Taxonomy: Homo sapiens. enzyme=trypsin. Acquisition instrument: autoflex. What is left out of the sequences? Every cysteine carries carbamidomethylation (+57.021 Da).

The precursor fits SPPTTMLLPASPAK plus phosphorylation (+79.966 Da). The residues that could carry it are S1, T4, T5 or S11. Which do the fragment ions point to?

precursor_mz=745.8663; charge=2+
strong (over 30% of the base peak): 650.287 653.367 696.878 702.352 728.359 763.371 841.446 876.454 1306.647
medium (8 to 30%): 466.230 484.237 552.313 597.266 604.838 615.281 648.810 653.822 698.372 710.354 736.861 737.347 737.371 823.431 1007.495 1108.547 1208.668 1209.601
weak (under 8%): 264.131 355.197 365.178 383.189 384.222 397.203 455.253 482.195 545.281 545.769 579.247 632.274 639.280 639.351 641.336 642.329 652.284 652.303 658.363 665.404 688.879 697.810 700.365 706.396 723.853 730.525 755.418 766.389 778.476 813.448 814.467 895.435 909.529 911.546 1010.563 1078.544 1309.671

The ions y6 at 650.287, b7 at 728.359 and b8 at 841.446 fit S11 and not T5. S11 accounts for y6 at 650.287, b7 at 728.359 and b8 at 841.446, which T4 cannot do. S11 accounts for y6 at 650.287, y13++ at 702.352 and b7 at 728.359, which S1 cannot do. The peptide is SPPTTMLLPAS(ph)PAK; the site is S11.

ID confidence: very strong
What each peak is: b3-H2O at 264.13 | a4 at 355.20 | b4-H2O at 365.18 | b4 at 383.19 | y4-H3PO4 at 384.22 | y5-H3PO4 at 455.25 | b5-H2O at 466.23 | y4 at 482.20 | b5 at 484.24 | y10-H2O++ at 545.77 | y6-H3PO4 at 552.31 | b6-H2O at 597.27 | y12-H3PO4++ at 604.84 | b6 at 615.28 | y6-H2O at 632.27 | y6 at 650.29 | y13-H3PO4++ at 653.37 | y12++ at 653.82 | y7-H3PO4 at 665.40 | prec-H3PO4++ at 696.88 | a7 at 700.37 | y13++ at 702.35 | b7-H2O at 710.35 | b7 at 728.36 | prec-H2O++ at 736.86 | prec-NH3++ at 737.35 | y7 at 763.37 | y8-H3PO4 at 778.48 | a8 at 813.45 | b8-H2O at 823.43 | b8 at 841.45 | y8 at 876.45 | y9-H3PO4 at 909.53 | y9 at 1007.50 | y10-H3PO4 at 1010.56 | b11-H3PO4 at 1078.54 | y10 at 1108.55 | y12-H3PO4 at 1208.67 | y11 at 1209.60 | y12 at 1306.65